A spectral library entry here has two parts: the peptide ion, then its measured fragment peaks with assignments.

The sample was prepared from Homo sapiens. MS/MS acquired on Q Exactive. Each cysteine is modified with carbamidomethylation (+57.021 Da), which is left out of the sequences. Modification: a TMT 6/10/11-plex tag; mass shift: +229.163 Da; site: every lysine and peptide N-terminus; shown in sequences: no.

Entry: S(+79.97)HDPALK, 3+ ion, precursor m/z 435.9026
118.267	1	?
120.281	1	?
141.102	7	?
155.126	1	?
158.136	2	?
169.097	3	?
173.150	8	?
175.157	6	?
176.160	7	?
182.028	1	?
186.153	1	?
188.159	3	?
196.384	2	?
197.513	1	?
211.440	2	?
229.167	2	?
230.170	100	cleaved tag
248.181	5	?
299.191	8	?
301.244	17	?
302.466	6	?
313.243	1	?
328.257	1	?
329.239	37	?
352.254	3	?
376.276	65	y1
380.716	2	?
397.169	17	b1
400.310	2	?
400.807	2	?
403.720	2	?
425.274	2	?
428.307	24	?
453.266	12	?
471.278	2	?
477.324	2	?
489.360	19	y2
523.248	3	?
527.375	8	?
551.244	41	?
560.397	10	y3
568.384	1	?
574.376	16	?
584.884	2	?
585.386	6	?
594.391	2	?
596.398	14	?
614.406	2	?
643.396	3	?
648.299	2	?
657.447	12	y4
670.188	2	?
671.392	2	?
696.254	3	?
742.466	6	?
841.534	6	?
940.259	2	?
1011.641	2	?
1014.648	2	?
1141.231	2	?
Reliability: 99%

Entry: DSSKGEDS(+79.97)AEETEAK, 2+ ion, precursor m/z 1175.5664
101.101	3	?
138.055	7	?
155.126	2	?
156.123	6	?
157.133	2	?
158.130	2	?
158.136	5	?
159.133	5	?
173.150	6	?
175.156	6	?
176.160	9	?
186.153	6	?
188.160	7	?
204.087	2	?
229.168	2	?
230.170	100	cleaved tag
248.181	8	?
273.212	6	?
284.979	2	?
302.465	4	?
313.243	6	?
321.572	1	?
331.254	2	?
345.197	27	b1
376.276	44	y1
414.220	1	b2-H2O
432.230	7	b2
447.313	48	y2
491.267	2	a3
519.262	2	b3
558.345	2	y3-H2O
576.356	14	y3
677.403	20	y4
694.379	2	?
694.439	2	?
729.426	1	?
788.434	6	y5-H2O
806.447	11	y5
833.420	7	?
848.524	3	a4
858.509	2	b4-H2O
876.520	11	b4
935.489	6	y6
1006.524	8	y7
1034.588	2	a6
1062.582	7	b6
1075.547	22	y8-H3PO4
1093.559	7	?
1118.069	2	?
1126.587	16	precursor-H3PO4^2
1159.597	7	b7-H2O
1173.541	3	?
1177.612	32	b7
1190.577	6	y9-H3PO4
1246.629	6	b8-H3PO4
1317.676	2	b9-H3PO4
1360.030	1	?
1376.635	6	y11-H3PO4
1446.712	3	b10-H3PO4
1575.750	2	b11-H3PO4
1709.399	2	?
1912.936	2	?
2022.981	2	?
2095.011	2	?
Reliability: 99%

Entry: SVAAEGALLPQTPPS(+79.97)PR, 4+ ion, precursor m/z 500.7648
101.071	15	immonium Q
102.055	69	immonium E
110.072	9	?
115.087	44	?
116.071	4	?
120.081	4	?
153.102	5	?
155.082	4	?
157.134	10	internal AL-CO
175.120	18	y1
181.097	5	?
184.060	4	?
185.129	5	internal AL
187.071	4	internal EG
197.129	18	?
198.124	5	internal PQ-CO
199.181	6	?
201.087	17	internal AE
212.103	9	?
222.124	6	?
226.119	56	internal PQ
230.171	35	cleaved tag
242.150	34	internal VAA
248.182	4	?
258.109	4	internal AEG
264.134	12	?
272.172	94	y2
289.207	4	a1
309.155	5	internal PQT-H2O
310.140	5	?
317.202	25	b1
325.187	8	?
327.166	28	internal PQT
341.193	21	y3-H3PO4
349.186	4	?
353.181	5	?
362.111	4	internal PPS(+79.97)
376.277	25	?
388.277	14	a2
411.184	4	?
416.271	58	b2
438.246	33	y4-H3PO4
439.171	4	y3
459.313	9	a3
473.292	20	?
473.328	4	?
483.260	11	?
487.308	100	b3
504.333	5	?
505.289	12	?
530.351	6	a4
535.299	34	y5-H3PO4
536.222	5	y4
558.346	72	b4
572.396	9	?
633.275	19	y5
636.344	17	y6-H3PO4
687.387	6	b5
696.331	4	?
696.402	9	?
744.409	16	b6
815.448	22	b7
861.458	16	y8-H3PO4
928.531	5	b8
Reliability: 99%